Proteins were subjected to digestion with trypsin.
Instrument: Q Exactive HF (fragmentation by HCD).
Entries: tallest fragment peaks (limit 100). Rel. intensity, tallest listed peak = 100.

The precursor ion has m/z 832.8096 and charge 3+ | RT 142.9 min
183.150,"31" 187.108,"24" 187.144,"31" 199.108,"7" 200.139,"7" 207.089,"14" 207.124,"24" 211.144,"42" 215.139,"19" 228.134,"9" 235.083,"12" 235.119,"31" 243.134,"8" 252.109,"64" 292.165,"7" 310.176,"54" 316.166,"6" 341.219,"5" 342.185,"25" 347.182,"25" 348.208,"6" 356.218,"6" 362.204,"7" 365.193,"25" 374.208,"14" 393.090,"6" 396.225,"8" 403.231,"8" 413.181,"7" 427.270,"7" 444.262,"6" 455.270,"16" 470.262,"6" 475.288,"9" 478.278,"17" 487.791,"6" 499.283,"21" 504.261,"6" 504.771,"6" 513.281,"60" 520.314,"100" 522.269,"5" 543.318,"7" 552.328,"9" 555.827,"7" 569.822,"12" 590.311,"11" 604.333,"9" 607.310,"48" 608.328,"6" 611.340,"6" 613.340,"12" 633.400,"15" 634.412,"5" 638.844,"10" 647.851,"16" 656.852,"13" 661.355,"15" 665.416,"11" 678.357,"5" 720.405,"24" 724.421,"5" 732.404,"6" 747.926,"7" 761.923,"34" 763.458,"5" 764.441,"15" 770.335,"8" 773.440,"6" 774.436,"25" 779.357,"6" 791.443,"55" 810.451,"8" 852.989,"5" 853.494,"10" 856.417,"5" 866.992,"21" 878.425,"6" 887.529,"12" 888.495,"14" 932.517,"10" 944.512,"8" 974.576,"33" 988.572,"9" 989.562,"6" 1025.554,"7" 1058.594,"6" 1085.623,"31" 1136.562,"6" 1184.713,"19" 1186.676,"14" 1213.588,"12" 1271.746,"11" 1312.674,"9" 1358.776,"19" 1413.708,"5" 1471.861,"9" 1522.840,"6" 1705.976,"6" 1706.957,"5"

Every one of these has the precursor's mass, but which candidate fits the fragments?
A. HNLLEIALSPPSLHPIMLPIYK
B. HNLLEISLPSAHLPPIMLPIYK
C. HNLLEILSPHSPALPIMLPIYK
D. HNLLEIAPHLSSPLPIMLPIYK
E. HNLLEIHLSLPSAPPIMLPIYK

Candidate D. b and y ions with a match: 20 for A, 18 for B, 16 for C, 29 for D and 16 for E.

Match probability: 99%
What each peak is:
183.150	int PL-CO
200.139	int NL-CO
207.124	int PH-CO
211.144	int PL
215.139	int LE-CO
228.134	int NL
235.083	b2-NH3
235.119	int PH
243.134	int LE
252.109	b2
292.165	y2-H2O
310.176	y2
341.219	int NLL
342.185	int PIM
347.182	b3-H2O
356.218	int LLE
365.193	b3
374.208	y6-NH3²⁺
396.225	b7²⁺
455.270	int LPIM
470.262	int NLLE
478.278	b4
487.791	y8²⁺
504.771	b9-NH3²⁺
513.281	b9²⁺
520.314	y4
522.269	int PHLSS
569.822	b10²⁺
604.333	b11-H2O²⁺
613.340	b11²⁺
633.400	y5
647.851	b12-H2O²⁺
656.852	b12²⁺
720.405	b6
761.923	b14²⁺
764.441	y6
791.443	b7
810.451	b15²⁺
853.494	y15²⁺
866.992	b16²⁺
888.495	b8
932.517	b17²⁺
974.576	y8
1025.554	b9
1184.713	y10
1271.746	y11
1358.776	y12
1471.861	y13
1522.840	b14
1705.976	y15